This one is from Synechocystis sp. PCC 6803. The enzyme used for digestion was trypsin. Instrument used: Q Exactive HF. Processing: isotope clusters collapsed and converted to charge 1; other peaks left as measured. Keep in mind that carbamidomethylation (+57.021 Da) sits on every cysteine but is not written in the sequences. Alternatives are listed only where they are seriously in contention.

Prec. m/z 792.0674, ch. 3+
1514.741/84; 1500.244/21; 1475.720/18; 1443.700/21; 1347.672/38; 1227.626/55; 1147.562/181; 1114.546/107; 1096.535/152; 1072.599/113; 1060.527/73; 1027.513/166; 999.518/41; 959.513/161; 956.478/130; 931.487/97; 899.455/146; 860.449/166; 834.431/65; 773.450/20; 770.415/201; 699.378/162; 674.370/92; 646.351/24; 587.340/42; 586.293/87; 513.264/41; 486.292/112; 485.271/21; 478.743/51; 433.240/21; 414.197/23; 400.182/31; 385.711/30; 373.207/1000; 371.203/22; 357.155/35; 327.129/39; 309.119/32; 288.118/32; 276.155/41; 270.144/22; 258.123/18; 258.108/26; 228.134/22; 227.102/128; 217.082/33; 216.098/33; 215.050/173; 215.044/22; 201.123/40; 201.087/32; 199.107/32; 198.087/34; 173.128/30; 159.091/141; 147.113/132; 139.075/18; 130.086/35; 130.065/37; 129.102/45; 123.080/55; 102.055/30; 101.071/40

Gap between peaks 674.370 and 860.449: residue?
Measured gap 186.079 versus residue mass 186.079: a match to tryptophan (W).

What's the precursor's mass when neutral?
By the relation M = (m/z − 1.00728) × 3, M is 2373.180 Da.

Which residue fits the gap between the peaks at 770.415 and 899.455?
With a residue mass of 129.043, glutamate (E) matches the gap of 129.040.

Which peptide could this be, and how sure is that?
RVDSQLAEGASLSEAWSTIPEK
Match probability: 0.99
Competing matches: n/a

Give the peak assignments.
101.071 is Q immonium | 102.055 is E immonium | 129.102 is y1-18 | 130.086 is y1-17 | 147.113 is y1 | 159.091 is W immonium | 173.128 is internal SL-28 | 198.087 is internal SQ-18 | 199.107 is internal PE-28 | 201.087 is internal AE | 201.123 is internal SL | 216.098 is internal SQ | 217.082 is internal SE | 227.102 is internal PE | 258.108 is internal AEG | 258.123 is internal AW | 276.155 is y2 | 288.118 is internal SEA | 371.203 is b3 | 373.207 is y3 | 385.711 is b7^2 | 478.743 is b9^2 | 486.292 is y4 | 586.293 is b5 | 587.340 is y5 | 674.370 is y6 | 699.378 is b6 | 770.415 is b7 | 860.449 is y7 | 899.455 is b8 | 931.487 is y8 | 956.478 is b9 | 999.518 is a10 | 1027.513 is b10 | 1060.527 is y9 | 1096.535 is b11-18 | 1114.546 is b11 | 1147.562 is y10 | 1227.626 is b12 | 1347.672 is y12 | 1443.700 is b14 | 1514.741 is b15

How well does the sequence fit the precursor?
Calculated m/z: 792.0677; error: -0.4 ppm.

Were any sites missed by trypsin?
1 missed: after R1.

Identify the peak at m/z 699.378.
The ion at m/z 699.378 is b6, corresponding to the first 6 residues (RVDSQL), charge 1+.

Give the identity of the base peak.
Assignment for m/z 373.207: y3, i.e. the last 3 residues (PEK), charge 1+.